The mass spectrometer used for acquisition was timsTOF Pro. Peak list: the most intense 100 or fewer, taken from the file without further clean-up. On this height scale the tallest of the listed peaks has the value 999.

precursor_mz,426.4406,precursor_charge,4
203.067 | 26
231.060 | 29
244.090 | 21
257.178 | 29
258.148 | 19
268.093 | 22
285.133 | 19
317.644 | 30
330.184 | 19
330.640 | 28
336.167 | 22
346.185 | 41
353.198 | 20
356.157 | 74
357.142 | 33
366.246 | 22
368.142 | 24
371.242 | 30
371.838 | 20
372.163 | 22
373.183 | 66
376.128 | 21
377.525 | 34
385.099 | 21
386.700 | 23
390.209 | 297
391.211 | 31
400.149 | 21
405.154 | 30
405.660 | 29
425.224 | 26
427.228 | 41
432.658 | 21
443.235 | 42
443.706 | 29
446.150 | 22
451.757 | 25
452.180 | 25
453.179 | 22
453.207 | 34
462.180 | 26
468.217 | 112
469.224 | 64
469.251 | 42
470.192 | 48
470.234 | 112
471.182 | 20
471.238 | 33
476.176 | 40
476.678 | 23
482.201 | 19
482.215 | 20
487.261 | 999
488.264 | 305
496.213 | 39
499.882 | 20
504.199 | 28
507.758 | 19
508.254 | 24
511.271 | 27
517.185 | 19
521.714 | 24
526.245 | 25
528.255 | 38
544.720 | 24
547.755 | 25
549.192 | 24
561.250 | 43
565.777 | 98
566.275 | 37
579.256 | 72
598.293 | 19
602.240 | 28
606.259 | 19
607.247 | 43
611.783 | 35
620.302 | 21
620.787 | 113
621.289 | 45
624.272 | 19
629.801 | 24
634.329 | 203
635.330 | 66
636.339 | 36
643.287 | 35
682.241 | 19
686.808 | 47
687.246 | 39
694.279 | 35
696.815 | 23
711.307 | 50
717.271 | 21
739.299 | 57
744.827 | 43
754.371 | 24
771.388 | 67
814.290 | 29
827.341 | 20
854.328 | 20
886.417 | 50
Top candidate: TNDDQDKDHFPTNR
P(correct): 99%
Modified residues: none
Calculated monoisotopic mass: 1701.7343 Da
Precursor error: -0.6 ppm
Intensity explained: 55%
Protein match: Late embryogenesis abundant protein 2 (O49817)
Protein positions: 141-154
Organism: Cicer arietinum
Observed mass: 1701.733 Da
Order not fixed by the main ion series: T1-D3, Q5-D6, T12-R14
Fragment annotation: 390.209 y3, 487.261 y4, 634.329 y5, 771.388 y6, 886.417 y7, 443.706 y7++, 507.758 y8++, 686.808 y11++, 446.150 b4, 357.142 b9+++, 373.183 y3-NH3, 469.251 y4-H2O, 470.234 y4-NH3, 754.371 y6-NH3, 620.302 y10-H2O++, 620.787 y10-NH3++, 203.067 int DD-CO, 231.060 int DD, 244.090 int DQ, 285.133 int HF, 496.213 int DKDH, 528.255 int KDHF, 391.211 y3 iso1, 471.238 y4-NH3 iso1, 488.264 y4 iso1, 621.289 y10-NH3++ iso1, 635.330 y5 iso1, 636.339 y5 iso2